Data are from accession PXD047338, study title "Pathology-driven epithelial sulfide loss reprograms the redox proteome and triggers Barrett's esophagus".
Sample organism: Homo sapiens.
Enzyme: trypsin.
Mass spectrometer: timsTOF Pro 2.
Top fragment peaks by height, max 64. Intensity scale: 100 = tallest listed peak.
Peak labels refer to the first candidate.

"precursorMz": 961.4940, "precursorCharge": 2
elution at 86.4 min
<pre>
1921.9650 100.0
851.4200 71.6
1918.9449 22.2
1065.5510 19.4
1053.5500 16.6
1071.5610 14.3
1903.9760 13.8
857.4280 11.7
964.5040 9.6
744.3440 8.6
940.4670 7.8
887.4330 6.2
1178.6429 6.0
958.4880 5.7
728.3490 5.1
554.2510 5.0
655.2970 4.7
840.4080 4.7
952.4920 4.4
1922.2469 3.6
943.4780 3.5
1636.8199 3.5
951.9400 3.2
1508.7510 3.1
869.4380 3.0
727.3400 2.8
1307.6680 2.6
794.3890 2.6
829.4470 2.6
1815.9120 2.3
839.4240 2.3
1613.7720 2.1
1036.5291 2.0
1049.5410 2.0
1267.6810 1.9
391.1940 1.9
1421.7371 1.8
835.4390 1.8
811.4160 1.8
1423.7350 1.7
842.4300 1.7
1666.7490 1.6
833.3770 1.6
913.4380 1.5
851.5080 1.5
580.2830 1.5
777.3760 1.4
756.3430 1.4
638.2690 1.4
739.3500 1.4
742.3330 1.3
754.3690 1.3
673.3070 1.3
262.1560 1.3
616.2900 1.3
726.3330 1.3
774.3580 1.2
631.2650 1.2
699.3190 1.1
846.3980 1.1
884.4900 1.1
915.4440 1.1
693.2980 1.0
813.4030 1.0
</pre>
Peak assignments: none
ID: unknown